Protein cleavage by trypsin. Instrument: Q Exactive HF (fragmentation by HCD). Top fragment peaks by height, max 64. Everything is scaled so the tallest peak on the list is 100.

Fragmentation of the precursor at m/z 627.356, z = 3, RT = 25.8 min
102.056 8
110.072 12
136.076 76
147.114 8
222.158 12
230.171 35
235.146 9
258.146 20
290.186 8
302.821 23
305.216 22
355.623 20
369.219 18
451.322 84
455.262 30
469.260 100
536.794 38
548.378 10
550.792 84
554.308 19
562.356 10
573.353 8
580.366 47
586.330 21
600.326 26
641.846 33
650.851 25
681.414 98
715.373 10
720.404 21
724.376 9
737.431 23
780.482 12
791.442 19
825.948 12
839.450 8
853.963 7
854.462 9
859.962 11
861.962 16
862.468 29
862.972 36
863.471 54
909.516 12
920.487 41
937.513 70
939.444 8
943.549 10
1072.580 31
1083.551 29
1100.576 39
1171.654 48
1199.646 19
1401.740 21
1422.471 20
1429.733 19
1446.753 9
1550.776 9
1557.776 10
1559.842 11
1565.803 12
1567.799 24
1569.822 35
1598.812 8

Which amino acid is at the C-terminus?
Lysine, K.

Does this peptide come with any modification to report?
Yes. The peptide carries the following: a TMTpro tag on the N-terminus and a TMTpro tag on K10.

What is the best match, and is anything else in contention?
1. [TMTpro]-RFEAEYVTEK[TMTpro] | confident

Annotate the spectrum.
imm E = 102.056, imm Y = 136.076, whole tag = 305.216, b3^2 = 369.219, y1 = 451.322, b5^2 = 469.260, y6^2 = 536.794, b6^2 = 550.792, y2-18 = 562.356, y2 = 580.366, b7^2 = 600.326, b8-18^2 = 641.846, b8^2 = 650.851, y3 = 681.414, b9^2 = 715.373, b3-17 = 720.404, b3 = 737.431, y4 = 780.482, b4-17 = 791.442, a5 = 909.516, b5-17 = 920.487, b5 = 937.513, y5 = 943.549, a6 = 1072.580, b6-17 = 1083.551, b6 = 1100.576, a7 = 1171.654, b7 = 1199.646, y9-18 = 1401.740, b9 = 1429.733

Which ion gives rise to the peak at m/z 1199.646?
The peak at m/z 1199.646 belongs to b7, i.e. the first 7 residues (RFEAEYV), charge 1+.

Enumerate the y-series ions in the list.
y1, y2, y3, y4, y5 and y6.

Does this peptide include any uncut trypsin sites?
1: after R1.